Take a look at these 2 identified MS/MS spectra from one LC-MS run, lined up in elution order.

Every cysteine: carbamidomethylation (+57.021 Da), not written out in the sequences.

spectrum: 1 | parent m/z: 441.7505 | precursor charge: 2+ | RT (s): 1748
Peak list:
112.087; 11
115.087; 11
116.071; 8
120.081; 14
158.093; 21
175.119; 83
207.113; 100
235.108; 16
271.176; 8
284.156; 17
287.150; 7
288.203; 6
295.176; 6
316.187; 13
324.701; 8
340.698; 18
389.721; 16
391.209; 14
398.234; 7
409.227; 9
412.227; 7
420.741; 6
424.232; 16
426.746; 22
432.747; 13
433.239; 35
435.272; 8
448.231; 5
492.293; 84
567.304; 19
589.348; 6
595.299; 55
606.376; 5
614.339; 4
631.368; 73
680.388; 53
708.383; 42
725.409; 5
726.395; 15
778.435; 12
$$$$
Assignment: SFRGFIR 99%
PTMs: none
Chemical formula: C41H63N13O9
Intensity explained: 82%
Ions assigned: {"207.113": "a2", "492.293": "y4", "175.119": "y1", "631.368": "y5-NH3", "595.299": "b5", "680.388": "a6", "708.383": "b6", "433.239": "parent-NH3 2+", "158.093": "y1-NH3", "567.304": "a5", "389.721": "y6-NH3 2+", "235.108": "b2", "120.081": "F immonium", "391.209": "b3", "432.747": "parent-H2O 2+", "316.187": "y5-NH3 2+", "778.435": "y6-NH3", "112.087": "R-NH3 immonium", "271.176": "y2-NH3", "324.701": "y5 2+", "435.272": "y3", "398.234": "y6 2+", "288.203": "y2", "448.231": "b4"}

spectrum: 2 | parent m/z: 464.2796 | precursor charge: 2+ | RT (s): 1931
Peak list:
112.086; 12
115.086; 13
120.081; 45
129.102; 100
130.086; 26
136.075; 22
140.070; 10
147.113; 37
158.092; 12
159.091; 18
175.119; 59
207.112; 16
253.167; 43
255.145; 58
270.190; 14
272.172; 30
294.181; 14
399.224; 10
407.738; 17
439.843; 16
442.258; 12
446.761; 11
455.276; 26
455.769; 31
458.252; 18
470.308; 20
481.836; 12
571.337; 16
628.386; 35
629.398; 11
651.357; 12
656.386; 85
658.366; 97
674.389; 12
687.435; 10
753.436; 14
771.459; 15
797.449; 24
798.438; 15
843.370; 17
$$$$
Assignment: LRSLWPR 99%
PTMs: none
Chemical formula: C43H70N14O9
Intensity explained: 57%
Ions assigned: {"658.366": "y5", "656.386": "b5", "175.119": "y1", "255.145": "y2-NH3", "253.167": "b2-NH3", "455.769": "parent-NH3 2+", "272.172": "y2", "455.276": "parent-H2O 2+", "797.449": "y6-NH3", "470.308": "b4", "458.252": "y3", "159.091": "W immonium", "407.738": "y6 2+", "571.337": "y4", "753.436": "b6", "270.190": "b2", "158.092": "y1-NH3", "112.086": "R-NH3 immonium", "399.224": "y6-NH3 2+"}

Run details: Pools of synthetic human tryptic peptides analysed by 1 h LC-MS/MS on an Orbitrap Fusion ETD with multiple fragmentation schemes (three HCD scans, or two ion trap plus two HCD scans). Recorded for this sample: run type: standard. Peptide fragmentation: HCD. Origin: chemical peptide synthesis.